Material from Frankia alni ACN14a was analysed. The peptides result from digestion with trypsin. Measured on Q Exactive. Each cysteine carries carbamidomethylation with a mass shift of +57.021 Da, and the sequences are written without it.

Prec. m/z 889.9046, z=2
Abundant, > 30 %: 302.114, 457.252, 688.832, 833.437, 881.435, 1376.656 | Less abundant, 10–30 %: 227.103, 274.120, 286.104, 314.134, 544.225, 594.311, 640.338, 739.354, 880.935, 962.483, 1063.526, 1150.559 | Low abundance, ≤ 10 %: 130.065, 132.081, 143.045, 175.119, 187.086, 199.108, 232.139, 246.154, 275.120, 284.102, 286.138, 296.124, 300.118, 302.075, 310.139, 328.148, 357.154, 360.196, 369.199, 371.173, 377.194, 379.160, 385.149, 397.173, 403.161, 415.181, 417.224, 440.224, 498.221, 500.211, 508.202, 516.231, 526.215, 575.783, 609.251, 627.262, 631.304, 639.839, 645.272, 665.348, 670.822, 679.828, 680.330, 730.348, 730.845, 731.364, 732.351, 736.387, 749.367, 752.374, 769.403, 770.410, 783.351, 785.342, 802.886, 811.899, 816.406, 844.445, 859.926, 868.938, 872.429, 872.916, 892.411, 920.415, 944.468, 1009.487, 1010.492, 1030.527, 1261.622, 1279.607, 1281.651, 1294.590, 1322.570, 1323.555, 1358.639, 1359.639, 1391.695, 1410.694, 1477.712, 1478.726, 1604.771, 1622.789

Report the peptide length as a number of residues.
The peptide has 16 residues.

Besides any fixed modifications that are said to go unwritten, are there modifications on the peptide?
Modifications to report: none.

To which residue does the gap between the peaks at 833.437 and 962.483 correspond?
Gap of 129.046 observed, consistent with residue mass 129.043 for glutamate (E).

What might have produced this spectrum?
1. DWTPESTEPAAHPNAR (confidence 99%)

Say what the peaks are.
833.437 -> y8; 1376.656 -> y13; 688.832 -> y13^2+; 457.252 -> y4; 302.114 -> b2; 594.311 -> y5; 1150.559 -> y11; 962.483 -> y9; 274.120 -> a2; 1063.526 -> y10; 227.103 -> internal PE; 544.225 -> internal PESTE; 314.134 -> internal PES; 739.354 -> y14^2+; 284.102 -> b2-H2O; 403.161 -> b3; 199.108 -> internal TP; 665.348 -> y6; 175.119 -> y1; 1279.607 -> y12; 575.783 -> y11^2+; 680.330 -> y13-H2O^2+ 13C; 417.224 -> y8^2+; 679.828 -> y13-H2O^2+; 415.181 -> internal TPES; 500.211 -> b4; 736.387 -> y7; 730.845 -> y14-NH3^2+; 816.406 -> y8-NH3; 310.139 -> internal TPE-H2O; 296.124 -> internal PES-H2O; 1359.639 -> y13-NH3; 1322.570 -> b12; 328.148 -> internal TPE; 730.348 -> y14-H2O^2+; 1478.726 -> y14 13C; 1477.712 -> y14; 440.224 -> y4-NH3; 631.304 -> y12-H2O^2+; 360.196 -> y3; 385.149 -> b3-H2O; 1358.639 -> y13-H2O; 944.468 -> y9-H2O; 246.154 -> y2; 377.194 -> internal PAAH
Another precursor seems to contribute: CPIEIRPYPPGEHGR (2+, m/z 889.44): 232.139 -> y2; 369.199 -> y3; 371.173 -> b3; 749.367 -> y7; 769.403 -> b6; 1009.487 -> y9